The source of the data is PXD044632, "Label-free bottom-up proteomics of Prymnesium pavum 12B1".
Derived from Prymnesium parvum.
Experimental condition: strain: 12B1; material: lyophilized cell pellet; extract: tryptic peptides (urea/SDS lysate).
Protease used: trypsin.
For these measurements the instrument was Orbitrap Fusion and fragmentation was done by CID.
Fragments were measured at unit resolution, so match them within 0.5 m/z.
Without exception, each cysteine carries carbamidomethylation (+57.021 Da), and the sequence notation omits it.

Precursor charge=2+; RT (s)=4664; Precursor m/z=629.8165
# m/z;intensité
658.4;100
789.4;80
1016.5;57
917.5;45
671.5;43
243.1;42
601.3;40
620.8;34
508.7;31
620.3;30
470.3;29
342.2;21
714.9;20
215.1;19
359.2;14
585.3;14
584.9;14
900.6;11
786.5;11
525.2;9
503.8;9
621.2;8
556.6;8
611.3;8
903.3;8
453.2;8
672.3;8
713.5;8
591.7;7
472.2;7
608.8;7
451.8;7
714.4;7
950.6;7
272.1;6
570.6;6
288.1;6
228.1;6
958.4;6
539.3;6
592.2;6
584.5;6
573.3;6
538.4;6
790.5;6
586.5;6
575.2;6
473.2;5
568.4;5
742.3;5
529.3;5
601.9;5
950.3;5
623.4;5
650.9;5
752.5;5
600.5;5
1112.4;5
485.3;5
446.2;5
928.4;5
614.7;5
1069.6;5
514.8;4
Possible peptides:
1. LEVQMPDDLAK, 99%
Chemical formula: C54H91N13O19S | Calculated monoisotopic mass: 1257.6275 Da | Mass error: -7.2 ppm | Intensity explained: 57% | Bond coverage: 7 of 10 | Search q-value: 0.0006 | Protein match: Uncharacterized protein (AB1Y20_022712, A0AB34JH07) | Precursor neutral mass: 1257.618 Da | Order taken from the database: L1-E2, P6-D7, L9-A10
Fragment annotation: a(2) = 215.1, b(2) = 243.1, b(3) = 342.2, y(4) = 446.2, b(4)-17 = 453.2, b(4) = 470.3, y(9)(2+) = 508.7, b(5) = 601.3, prec-18(2+) = 620.8, y(6) = 658.4, y(7) = 789.4, y(7) M+1 = 790.5, y(8) = 917.5, b(8) = 928.4, y(9) = 1016.5, b(10) = 1112.4